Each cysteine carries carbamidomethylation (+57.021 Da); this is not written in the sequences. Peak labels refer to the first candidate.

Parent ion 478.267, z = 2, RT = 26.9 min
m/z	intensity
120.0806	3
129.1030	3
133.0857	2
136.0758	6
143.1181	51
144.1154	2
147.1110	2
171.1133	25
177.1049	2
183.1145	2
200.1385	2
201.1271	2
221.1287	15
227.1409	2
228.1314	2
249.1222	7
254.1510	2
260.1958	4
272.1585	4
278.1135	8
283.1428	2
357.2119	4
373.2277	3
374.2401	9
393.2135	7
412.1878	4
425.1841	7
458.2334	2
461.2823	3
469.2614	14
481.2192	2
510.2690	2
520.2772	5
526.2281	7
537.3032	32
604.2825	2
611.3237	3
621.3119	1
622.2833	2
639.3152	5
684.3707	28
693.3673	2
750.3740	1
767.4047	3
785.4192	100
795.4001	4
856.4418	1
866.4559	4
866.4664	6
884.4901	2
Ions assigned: 147.11 = y1, 260.20 = y2, 374.24 = y3, 537.30 = y4, 684.37 = y5, 785.42 = y6, 393.21 = y6^2+, 884.49 = y7, 171.11 = b2, 272.16 = b3, 129.10 = y1-18, 357.21 = y3-17, 520.28 = y4-17, 767.40 = y6-18, 866.47 = y7-18, 254.15 = b3-18, 143.12 = a2, 469.26 = precursor-18^2+, 221.13 = internal TF-28, 249.12 = internal TF, 278.11 = internal YN, 412.19 = internal TFY, 425.18 = internal FYN, 526.23 = internal TFYN, 120.08 = immonium F, 136.08 = immonium Y
Shortlist: {"AVTFYNLK": "99%"}
Formula: C46H70N10O12; Calculated monoisotopic mass: 954.5175 Da; Matched intensity: 87%; Cleavages seen: 7 of 7; Source protein: Elongation factor 1-delta 2-like (LOC101498149, A0A3Q7K7C6); Neutral mass: 954.519 Da; Residues the ladder does not order: none

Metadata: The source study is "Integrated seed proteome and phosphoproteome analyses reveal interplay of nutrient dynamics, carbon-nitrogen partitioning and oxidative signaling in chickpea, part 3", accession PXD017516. Sample: Cicer arietinum. The protease used was trypsin. Acquired on TripleTOF 6600.